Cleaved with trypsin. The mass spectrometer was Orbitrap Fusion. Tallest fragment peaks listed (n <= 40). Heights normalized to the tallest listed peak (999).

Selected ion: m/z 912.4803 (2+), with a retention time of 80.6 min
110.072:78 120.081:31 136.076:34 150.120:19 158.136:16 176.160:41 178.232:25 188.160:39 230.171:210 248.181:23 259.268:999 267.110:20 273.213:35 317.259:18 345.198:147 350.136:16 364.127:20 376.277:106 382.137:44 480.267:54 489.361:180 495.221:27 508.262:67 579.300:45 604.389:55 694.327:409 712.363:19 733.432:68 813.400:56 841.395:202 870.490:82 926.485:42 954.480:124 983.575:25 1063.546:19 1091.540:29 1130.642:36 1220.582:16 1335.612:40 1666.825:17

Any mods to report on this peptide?
Yes, this peptide carries a TMT 6/10/11-plex tag on the N-terminus and a TMT 6/10/11-plex tag on K11.

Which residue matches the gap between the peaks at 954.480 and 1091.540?
Between the peaks lies a gap of 137.060, matching histidine (H), for which the residue mass is 137.059.

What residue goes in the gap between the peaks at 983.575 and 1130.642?
Delta = 147.067; match: phenylalanine (F) (residue mass 147.068).

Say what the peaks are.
[(376.277, "y1+ +K[+229.1629]"), (489.361, "y2+ +L"), (604.389, "y3+ +D"), (733.432, "y4+ +E"), (870.490, "y5+ +H"), (983.575, "y6+ +L"), (1130.642, "y7+ +F"), (345.198, "b1+ +[+229.1629]-D"), (508.262, "b2+ +Y"), (579.300, "b3+ +A"), (694.327, "b4+ +D"), (841.395, "b5+ +F"), (954.480, "b6+ +L"), (1091.540, "b7+ +H"), (1220.582, "b8+ +E"), (1335.612, "b9+ +D"), (480.267, "a2+"), (813.400, "a5+"), (926.485, "a6+"), (1063.546, "a7+"), (267.110, "int HE"), (350.136, "int YAD"), (364.127, "int HED-H2O"), (382.137, "int HED"), (495.221, "int LHED"), (110.072, "imm(H)"), (120.081, "imm(F)"), (136.076, "imm(Y)"), (230.171, "cleaved tag")]

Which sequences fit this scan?
[+229.1629]-DYADFLHEDLK[+229.1629]
Match probability: 99%
Could also be: none found

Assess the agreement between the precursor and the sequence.
The error is -2.6 ppm, given a calculated m/z of 912.4826.

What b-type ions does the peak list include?
b1, b2, b3, b4, b5, b6, b7, b8 and b9.

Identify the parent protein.
Small ribosomal subunit protein uS3 (rpsC, P21465), residues 27 to 37.